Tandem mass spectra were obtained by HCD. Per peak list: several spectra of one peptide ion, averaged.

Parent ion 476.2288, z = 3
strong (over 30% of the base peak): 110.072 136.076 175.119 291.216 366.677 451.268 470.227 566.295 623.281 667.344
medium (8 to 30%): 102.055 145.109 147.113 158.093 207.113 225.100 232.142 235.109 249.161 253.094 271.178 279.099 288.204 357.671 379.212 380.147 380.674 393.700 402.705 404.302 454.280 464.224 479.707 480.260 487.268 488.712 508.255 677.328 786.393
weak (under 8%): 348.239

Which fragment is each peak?
  102.055 imm E
  110.072 imm H
  136.076 imm Y
  145.109 cleaved tag
  158.093 y1-NH3
  175.119 y1
  225.100 internal DH-CO
  232.142 b1
  253.094 internal DH
  271.178 y2-NH3
  279.099 internal DY
  288.204 y2
  379.212 b2
  380.147 internal TDY
  380.674 b5 2+
  393.700 y6-H2O 2+
  402.705 y6 2+
  451.268 y3
  470.227 p-H2O 3+
  479.707 b7-H2O 2+
  480.260 a3
  488.712 b7 2+
  508.255 b3
  566.295 y4
  623.281 b4
  667.344 y5
  786.393 y6-H2O

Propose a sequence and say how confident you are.
[iTRAQ4plex]-SFEDHTDYIR, probability 0.99